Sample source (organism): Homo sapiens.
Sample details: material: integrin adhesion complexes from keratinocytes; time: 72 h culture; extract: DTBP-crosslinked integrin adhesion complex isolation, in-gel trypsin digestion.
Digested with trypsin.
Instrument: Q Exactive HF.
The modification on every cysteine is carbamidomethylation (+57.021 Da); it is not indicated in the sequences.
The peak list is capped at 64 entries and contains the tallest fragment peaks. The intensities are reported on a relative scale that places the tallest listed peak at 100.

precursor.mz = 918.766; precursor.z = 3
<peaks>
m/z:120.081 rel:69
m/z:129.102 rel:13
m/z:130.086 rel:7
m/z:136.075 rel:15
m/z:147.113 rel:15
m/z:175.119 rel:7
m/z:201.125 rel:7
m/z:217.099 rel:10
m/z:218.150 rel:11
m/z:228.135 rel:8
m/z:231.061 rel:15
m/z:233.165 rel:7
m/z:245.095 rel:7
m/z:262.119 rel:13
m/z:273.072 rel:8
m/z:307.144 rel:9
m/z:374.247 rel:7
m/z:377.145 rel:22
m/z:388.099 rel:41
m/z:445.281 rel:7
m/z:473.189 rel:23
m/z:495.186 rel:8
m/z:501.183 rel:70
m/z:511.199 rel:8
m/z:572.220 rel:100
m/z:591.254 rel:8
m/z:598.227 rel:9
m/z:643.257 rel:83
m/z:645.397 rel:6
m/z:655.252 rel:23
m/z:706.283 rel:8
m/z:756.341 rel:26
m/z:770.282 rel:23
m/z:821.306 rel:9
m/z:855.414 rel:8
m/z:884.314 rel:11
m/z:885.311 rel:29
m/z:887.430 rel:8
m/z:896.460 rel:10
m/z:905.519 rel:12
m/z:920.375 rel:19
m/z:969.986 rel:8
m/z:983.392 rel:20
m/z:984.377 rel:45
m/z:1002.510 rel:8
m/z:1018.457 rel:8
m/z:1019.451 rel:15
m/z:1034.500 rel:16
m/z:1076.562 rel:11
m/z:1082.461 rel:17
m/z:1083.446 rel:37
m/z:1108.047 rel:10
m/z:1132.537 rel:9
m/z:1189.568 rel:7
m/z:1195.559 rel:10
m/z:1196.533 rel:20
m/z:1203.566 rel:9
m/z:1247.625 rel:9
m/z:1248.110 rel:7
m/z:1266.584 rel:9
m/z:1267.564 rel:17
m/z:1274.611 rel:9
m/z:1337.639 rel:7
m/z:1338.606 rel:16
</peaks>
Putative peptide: FNDYFEFPRELDM(ox)EPYTVAGVAK (99%)
Modified residues: oxidation on M13 | Theoretical neutral mass: 2753.2683 Da | Intensity explained: 25% | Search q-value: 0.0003 | Source protein: Ubiquitin carboxyl-terminal hydrolase 9X (USP9X, Q93008) | Neutral mass: 2753.276 Da | Residues whose order the peaks leave open: F1-N2, P8-E14, P15-Y16, T17-V18, G20-V21
Peak annotations: 120.081 (immonium F) | 129.102 (y1-H2O) | 130.086 (y1-NH3) | 136.075 (immonium Y) | 147.113 (y1) | 201.125 (y2-NH3) | 218.150 (y2) | 228.135 (int VAG) | 245.095 (b2-NH3) | 262.119 (b2) | 374.247 (y4) | 377.145 (b3) | 445.281 (y5) | 645.397 (y7) | 887.430 (y16-H2O^2) | 896.460 (y16^2) | 905.519 (y9) | 969.986 (y17^2) | 1002.510 (y18-CH4SO^2) | 1034.500 (y18^2) | 1108.047 (y19^2) | 1189.568 (y20^2)